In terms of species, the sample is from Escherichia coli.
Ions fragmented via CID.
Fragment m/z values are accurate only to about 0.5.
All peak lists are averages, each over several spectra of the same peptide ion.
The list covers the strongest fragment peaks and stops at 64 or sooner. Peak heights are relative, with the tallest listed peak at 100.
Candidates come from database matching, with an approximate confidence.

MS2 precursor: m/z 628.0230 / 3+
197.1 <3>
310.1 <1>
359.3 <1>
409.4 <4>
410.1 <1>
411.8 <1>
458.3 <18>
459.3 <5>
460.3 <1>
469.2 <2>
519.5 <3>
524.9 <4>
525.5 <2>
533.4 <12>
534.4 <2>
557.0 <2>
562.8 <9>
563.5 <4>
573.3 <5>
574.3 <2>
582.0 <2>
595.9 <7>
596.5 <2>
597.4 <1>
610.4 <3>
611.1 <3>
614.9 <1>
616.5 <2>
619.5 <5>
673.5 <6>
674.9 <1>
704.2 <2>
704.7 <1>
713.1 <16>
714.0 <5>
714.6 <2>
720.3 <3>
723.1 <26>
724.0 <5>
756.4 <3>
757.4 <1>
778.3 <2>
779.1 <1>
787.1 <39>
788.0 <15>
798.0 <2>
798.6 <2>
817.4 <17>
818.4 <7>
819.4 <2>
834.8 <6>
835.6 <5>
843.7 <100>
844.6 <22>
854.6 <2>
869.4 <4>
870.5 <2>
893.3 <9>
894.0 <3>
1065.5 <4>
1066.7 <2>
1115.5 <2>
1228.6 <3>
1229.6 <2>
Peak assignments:
- 458.3: y4
- 573.3: y5
- 720.3: y6
- 817.4: y7
- 409.4: y7(2+)
- 673.5: y11(2+)
- 723.1: y12(2+)
- 787.1: y13(2+)
- 843.7: y14(2+)
- 562.8: y14(3+)
- 893.3: y15(2+)
- 197.1: b2
- 1065.5: b9
- 533.4: b9(2+)
- 713.1: b12(2+)
- 854.6: b15(2+)
- 459.3: y4 isotope
- 574.3: y5 isotope
- 818.4: y7 isotope
- 1066.7: b9 isotope
First choice: PVIKVRENEPFDVALR (secure)
Modified residues: none
Elemental formula: C85H140N24O24
Calculated monoisotopic mass: 1881.0472 Da
Intensity explained: 67%
Cleavages seen: 10 of 15
From protein: Small ribosomal subunit protein bS21 (rpsU, P68679)
Protein positions: 2-17
Residues the ladder does not order: R6-E9, V13-L15